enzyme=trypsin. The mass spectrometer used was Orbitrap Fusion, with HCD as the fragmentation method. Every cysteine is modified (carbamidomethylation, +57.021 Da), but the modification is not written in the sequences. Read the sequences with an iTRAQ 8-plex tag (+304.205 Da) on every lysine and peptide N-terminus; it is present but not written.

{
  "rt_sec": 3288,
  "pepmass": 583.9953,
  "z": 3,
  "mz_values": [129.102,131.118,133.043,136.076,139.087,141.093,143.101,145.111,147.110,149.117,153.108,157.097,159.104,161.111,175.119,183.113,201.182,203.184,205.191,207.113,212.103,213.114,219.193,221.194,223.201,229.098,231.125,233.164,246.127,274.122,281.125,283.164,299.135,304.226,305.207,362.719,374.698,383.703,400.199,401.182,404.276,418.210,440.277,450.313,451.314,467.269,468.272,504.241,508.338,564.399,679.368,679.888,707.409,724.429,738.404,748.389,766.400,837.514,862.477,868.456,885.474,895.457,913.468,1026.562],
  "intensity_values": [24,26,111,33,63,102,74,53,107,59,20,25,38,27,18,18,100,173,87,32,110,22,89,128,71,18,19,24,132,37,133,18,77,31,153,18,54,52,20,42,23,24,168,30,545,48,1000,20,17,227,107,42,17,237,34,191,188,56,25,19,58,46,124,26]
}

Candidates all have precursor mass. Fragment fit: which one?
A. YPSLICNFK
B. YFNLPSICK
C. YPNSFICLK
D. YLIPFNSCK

C: YPNSFICLK.

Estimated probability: 99%
Annotated peaks: 133.043 = Imm-C(cam) | 136.076 = Imm-Y | 212.103 = int PN | 246.127 = int IC-CO | 274.122 = int IC | 281.125 = int PNS-H2O | 299.135 = int PNS | 362.719 = y3++ | 440.277 = a1 | 451.314 = y1 | 468.272 = b1 | 564.399 = y2 | 679.368 = b3 | 707.409 = y3-NH3 | 724.429 = y3 | 738.404 = a4 | 748.389 = b4-H2O | 766.400 = b4 | 837.514 = y4 | 885.474 = a5 | 895.457 = b5-H2O | 913.468 = b5